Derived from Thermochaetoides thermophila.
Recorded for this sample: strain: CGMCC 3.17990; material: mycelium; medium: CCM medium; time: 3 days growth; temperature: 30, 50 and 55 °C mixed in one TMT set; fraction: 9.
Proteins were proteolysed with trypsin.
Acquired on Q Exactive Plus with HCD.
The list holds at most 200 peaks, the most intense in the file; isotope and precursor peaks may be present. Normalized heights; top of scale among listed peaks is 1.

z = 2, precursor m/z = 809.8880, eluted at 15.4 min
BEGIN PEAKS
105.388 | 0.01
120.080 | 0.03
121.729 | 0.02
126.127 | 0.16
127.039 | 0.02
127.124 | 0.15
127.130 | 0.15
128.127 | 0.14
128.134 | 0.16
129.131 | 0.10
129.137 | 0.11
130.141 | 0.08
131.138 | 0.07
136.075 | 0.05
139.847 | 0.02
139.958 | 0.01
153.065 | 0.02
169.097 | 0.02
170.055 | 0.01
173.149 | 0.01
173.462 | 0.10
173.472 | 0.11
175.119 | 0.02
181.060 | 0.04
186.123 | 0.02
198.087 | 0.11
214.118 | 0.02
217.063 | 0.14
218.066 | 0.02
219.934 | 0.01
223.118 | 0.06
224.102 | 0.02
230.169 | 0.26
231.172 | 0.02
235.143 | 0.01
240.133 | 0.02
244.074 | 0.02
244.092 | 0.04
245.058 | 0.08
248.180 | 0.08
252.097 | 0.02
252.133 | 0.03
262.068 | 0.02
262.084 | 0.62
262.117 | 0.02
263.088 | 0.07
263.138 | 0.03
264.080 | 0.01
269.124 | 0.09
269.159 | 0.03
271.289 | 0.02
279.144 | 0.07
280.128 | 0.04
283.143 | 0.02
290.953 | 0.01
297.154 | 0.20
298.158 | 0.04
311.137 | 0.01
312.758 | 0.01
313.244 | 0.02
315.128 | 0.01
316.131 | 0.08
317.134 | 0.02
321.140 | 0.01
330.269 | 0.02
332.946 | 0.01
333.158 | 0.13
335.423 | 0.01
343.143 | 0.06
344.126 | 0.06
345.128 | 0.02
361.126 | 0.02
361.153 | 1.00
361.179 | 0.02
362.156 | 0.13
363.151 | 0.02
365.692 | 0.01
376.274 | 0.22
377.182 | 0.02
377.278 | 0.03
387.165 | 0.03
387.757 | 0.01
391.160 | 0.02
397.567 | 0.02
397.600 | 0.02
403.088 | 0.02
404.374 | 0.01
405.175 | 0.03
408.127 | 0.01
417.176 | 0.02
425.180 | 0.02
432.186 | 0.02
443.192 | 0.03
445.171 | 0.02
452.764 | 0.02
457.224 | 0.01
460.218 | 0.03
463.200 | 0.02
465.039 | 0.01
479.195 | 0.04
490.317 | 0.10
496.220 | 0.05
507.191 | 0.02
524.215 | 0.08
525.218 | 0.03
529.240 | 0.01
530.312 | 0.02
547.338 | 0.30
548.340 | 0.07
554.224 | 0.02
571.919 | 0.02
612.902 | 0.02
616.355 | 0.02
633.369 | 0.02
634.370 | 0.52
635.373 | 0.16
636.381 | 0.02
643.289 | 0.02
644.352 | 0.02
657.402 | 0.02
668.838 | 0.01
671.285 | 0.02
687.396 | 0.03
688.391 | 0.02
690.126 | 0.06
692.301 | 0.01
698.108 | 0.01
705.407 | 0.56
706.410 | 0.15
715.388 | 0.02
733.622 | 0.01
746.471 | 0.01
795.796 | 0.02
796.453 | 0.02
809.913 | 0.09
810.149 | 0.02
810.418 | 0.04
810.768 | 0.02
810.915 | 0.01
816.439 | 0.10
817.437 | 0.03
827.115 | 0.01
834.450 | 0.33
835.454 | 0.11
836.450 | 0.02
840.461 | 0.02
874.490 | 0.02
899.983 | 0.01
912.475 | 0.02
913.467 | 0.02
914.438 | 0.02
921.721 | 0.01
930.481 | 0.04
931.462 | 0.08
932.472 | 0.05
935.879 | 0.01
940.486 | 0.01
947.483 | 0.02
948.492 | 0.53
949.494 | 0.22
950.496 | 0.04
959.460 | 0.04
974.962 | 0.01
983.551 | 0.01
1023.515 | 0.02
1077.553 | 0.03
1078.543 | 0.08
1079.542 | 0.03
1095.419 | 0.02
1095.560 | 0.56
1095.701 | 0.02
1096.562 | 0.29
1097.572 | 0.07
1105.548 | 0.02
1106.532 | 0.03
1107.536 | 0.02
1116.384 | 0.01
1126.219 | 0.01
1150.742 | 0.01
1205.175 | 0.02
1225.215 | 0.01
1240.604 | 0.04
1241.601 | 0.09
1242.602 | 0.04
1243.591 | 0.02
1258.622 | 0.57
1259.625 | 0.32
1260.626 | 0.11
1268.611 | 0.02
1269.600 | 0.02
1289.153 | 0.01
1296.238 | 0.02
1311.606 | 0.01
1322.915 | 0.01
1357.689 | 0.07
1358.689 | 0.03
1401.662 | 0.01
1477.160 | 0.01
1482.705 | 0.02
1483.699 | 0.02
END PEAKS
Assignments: [(376.274, "y1"), (490.317, "y2"), (547.338, "y3"), (634.370, "y4"), (705.407, "y5"), (834.450, "y6"), (948.492, "y7"), (1095.560, "y8"), (1258.622, "y9"), (1357.689, "y10"), (262.084, "b2"), (361.153, "b3"), (524.215, "b4"), (671.285, "b5"), (530.312, "y3-NH3"), (616.355, "y4-H2O"), (687.396, "y5-H2O"), (816.439, "y6-H2O"), (930.481, "y7-H2O"), (931.462, "y7-NH3"), (1077.553, "y8-H2O"), (1078.543, "y8-NH3"), (1240.604, "y9-H2O"), (1241.601, "y9-NH3"), (198.087, "b2-CH4SO"), (244.074, "b2-H2O"), (245.058, "b2-NH3"), (297.154, "b3-CH4SO"), (343.143, "b3-H2O"), (344.126, "b3-NH3"), (460.218, "b4-CH4SO"), (507.191, "b4-NH3"), (333.158, "a3"), (496.220, "a4"), (643.289, "a5"), (186.123, "internal-NV-CO"), (214.118, "internal-NV"), (235.143, "internal-VY-CO"), (244.092, "internal-NE"), (262.117, "internal-FN"), (263.138, "internal-VY"), (283.143, "internal-YF-CO"), (311.137, "internal-YF"), (315.128, "internal-NEA"), (377.182, "internal-NVY"), (391.160, "internal-FNE"), (425.180, "internal-YFN"), (554.224, "internal-YFNE"), (120.080, "immonium F"), (136.075, "immonium Y"), (230.169, "whole tag"), (126.127, "reporter"), (127.124, "reporter"), (127.130, "reporter"), (128.127, "reporter"), (128.134, "reporter"), (129.131, "reporter"), (129.137, "reporter"), (130.141, "reporter"), (131.138, "reporter"), (231.172, "whole tag 13C"), (263.088, "b2 13C"), (298.158, "b3-CH4SO 13C"), (345.128, "b3-NH3 13C"), (362.156, "b3 13C"), (377.278, "y1 13C"), (525.218, "b4 13C"), (548.340, "y3 13C"), (635.373, "y4 13C"), (636.381, "y4 13C2"), (706.410, "y5 13C"), (817.437, "y6-H2O 13C"), (835.454, "y6 13C"), (836.450, "y6 13C2"), (932.472, "y7-NH3 13C"), (949.494, "y7 13C"), (950.496, "y7 13C2"), (1079.542, "y8-NH3 13C"), (1096.562, "y8 13C"), (1097.572, "y8 13C2"), (1242.602, "y9-NH3 13C"), (1259.625, "y9 13C"), (1260.626, "y9 13C2"), (1358.689, "y10 13C")]
Candidate: M(+15.99)NVYFNEASGNK(+229.16) (prob. 0.99)
Chemical formula: C67[13C]4H108N17[15N]O23S | Calculated monoisotopic mass: 1617.7660 Da | Cleavages seen: 10 of 11 | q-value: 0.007 | Taxon: Chaetomium thermophilum | Measured neutral mass: 1617.761 Da | Order taken from the database: M1-N2